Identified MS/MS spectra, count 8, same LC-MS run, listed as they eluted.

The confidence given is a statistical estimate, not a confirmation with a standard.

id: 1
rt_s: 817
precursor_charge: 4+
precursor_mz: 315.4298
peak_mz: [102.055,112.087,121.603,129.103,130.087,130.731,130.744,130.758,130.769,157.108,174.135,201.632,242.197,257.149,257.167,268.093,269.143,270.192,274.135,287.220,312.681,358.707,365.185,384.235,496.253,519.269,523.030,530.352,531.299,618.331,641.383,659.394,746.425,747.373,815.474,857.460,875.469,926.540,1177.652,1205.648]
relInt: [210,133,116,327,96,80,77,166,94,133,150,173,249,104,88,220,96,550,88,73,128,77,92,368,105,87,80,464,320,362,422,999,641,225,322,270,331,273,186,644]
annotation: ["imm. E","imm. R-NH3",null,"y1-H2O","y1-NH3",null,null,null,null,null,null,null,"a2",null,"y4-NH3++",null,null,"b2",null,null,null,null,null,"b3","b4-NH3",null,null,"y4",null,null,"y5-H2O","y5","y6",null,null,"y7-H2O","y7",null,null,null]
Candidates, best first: {"RLNESEARRK": "99%"}
Elemental formula: C50H91N21O17; Monoisotopic mass: 1257.6902 Da; Explained intensity: 55%; Source protein: Serine/threonine-protein kinase SIK2 (SIK2, Q9H0K1); Protein positions: 113-122; Measured neutral mass: 1257.690 Da

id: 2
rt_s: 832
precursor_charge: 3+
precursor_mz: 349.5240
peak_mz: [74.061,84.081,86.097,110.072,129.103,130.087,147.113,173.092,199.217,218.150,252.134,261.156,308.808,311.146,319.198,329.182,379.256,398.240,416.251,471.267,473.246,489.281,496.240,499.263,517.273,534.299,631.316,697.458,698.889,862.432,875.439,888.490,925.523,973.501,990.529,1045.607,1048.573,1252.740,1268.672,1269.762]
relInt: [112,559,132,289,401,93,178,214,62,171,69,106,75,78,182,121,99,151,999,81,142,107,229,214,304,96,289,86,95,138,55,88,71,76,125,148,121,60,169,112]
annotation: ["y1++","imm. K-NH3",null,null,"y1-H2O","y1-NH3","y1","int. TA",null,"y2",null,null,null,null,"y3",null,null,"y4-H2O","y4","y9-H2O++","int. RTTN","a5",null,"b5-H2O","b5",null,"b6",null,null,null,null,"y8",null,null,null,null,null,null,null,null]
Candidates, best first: {"SARTTNPTAK": "99%"}
Elemental formula: C42H75N15O16; Monoisotopic mass: 1045.5516 Da; Explained intensity: 62%; Source protein: Talin-1 (TLN1, Q9Y490); Protein positions: 1513-1522; Measured neutral mass: 1045.550 Da

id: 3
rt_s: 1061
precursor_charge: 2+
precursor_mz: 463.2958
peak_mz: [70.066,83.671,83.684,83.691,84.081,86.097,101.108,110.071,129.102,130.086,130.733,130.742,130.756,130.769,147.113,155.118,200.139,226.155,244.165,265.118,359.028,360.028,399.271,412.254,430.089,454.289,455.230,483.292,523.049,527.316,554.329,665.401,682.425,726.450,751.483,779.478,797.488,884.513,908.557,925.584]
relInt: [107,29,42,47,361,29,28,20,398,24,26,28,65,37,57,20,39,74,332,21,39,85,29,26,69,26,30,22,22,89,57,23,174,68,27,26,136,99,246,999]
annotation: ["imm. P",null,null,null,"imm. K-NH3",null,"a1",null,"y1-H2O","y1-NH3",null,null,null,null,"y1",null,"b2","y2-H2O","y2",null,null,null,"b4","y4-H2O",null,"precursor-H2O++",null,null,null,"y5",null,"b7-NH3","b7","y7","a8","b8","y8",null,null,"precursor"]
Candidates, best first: {"KAAKPSVPK": "99%"}
Elemental formula: C42H76N12O11; Monoisotopic mass: 924.5757 Da; Explained intensity: 75%; Source protein: Histone H1.10 (H1-10, Q92522); Protein positions: 199-207; Measured neutral mass: 924.577 Da

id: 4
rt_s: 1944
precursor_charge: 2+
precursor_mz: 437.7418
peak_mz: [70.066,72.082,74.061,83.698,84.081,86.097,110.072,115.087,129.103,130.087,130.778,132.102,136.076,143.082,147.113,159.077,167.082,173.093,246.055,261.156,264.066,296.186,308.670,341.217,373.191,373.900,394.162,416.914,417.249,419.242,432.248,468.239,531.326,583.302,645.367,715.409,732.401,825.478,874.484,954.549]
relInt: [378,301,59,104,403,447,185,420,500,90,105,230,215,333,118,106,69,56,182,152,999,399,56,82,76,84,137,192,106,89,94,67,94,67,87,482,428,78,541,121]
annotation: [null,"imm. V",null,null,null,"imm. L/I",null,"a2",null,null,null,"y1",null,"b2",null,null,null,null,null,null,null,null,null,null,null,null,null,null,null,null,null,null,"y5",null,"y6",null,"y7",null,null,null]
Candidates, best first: {"AASNVRGSL": "99%"}
Elemental formula: C35H63N13O13; Monoisotopic mass: 873.4668 Da; Explained intensity: 27%; Source protein: Dual specificity protein phosphatase 5 (DUSP5, Q16690); Protein positions: 35-43; Measured neutral mass: 873.469 Da

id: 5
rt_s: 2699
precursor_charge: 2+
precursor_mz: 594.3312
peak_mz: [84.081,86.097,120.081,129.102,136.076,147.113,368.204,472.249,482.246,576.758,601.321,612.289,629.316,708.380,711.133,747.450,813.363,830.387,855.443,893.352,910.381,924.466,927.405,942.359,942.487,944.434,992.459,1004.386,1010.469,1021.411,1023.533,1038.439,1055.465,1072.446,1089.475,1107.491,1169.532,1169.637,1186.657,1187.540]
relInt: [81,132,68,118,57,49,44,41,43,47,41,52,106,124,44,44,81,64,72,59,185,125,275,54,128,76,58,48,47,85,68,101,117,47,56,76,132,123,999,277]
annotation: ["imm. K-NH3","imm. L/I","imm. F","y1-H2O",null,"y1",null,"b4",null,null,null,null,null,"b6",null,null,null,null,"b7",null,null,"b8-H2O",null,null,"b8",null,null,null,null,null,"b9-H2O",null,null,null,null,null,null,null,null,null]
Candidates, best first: {"RISDVHFSVK": "99%"}
Elemental formula: C53H86N16O15; Monoisotopic mass: 1186.6459 Da; Explained intensity: 23%; Source protein: Chromobox protein homolog 6 (CBX6, O95503); Protein positions: 91-100; Measured neutral mass: 1186.648 Da

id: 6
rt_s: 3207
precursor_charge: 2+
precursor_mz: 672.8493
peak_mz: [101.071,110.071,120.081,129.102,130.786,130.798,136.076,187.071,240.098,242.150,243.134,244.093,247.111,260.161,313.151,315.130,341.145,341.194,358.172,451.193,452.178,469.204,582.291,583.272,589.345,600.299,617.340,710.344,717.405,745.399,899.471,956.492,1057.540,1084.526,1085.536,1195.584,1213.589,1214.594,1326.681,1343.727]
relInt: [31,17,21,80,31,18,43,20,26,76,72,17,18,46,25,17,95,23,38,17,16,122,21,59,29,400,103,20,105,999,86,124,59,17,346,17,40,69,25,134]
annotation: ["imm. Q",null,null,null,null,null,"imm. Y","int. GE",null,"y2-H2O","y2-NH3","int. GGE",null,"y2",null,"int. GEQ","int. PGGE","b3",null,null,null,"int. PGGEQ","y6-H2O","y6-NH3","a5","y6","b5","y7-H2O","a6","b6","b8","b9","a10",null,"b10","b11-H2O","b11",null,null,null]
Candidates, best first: {"SPRYLQPGGEQL": "99%"}
Elemental formula: C59H93N17O19; Monoisotopic mass: 1343.6834 Da; Explained intensity: 84%; Source protein: Spermatogenesis-associated protein 13 (SPATA13, Q96N96); Protein positions: 127-138; Measured neutral mass: 1343.684 Da

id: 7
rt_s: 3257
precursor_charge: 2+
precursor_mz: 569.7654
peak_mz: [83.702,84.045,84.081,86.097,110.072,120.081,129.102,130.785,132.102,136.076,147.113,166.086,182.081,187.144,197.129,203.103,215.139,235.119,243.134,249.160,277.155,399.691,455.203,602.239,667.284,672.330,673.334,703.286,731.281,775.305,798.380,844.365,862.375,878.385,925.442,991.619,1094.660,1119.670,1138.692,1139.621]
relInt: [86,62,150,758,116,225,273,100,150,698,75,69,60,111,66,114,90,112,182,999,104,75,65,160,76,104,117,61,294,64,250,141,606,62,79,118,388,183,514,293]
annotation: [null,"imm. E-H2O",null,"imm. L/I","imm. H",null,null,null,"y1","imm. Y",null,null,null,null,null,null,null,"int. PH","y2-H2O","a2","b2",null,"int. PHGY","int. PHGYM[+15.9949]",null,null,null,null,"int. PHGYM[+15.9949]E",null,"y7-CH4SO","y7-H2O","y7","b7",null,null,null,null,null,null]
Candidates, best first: {"YIPHGYM[+15.9949]EL": "90%"}
Elemental formula: C53H75N11O15S; Monoisotopic mass: 1137.5165 Da; Explained intensity: 58%; Source protein: Kynurenine 3-monooxygenase (KMO, O15229); Protein positions: 189-197; Measured neutral mass: 1137.516 Da

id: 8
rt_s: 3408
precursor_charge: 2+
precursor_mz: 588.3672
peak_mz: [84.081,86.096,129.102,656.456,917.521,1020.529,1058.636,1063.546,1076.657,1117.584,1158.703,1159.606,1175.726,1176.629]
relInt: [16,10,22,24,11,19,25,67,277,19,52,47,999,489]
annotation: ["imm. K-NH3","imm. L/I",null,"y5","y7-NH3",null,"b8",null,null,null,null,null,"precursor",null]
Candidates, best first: {"KLYDRILRV": "90%"}
Elemental formula: C54H94N16O13; Monoisotopic mass: 1174.7186 Da; Explained intensity: 52%; Source protein: Calsyntenin-3 (CLSTN3, Q9BQT9); Protein positions: 158-166; Measured neutral mass: 1174.720 Da

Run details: Sampled organism(s): Homo sapiens. Conditions of this sample: material: lung tumor tissue; clinical group: non-small cell lung carcinoma; extract: MHC class I immunoprecipitation (W6/32), eluted peptides. Peptides analyzed as is, no protease digest. Spectra were acquired on orbitrap.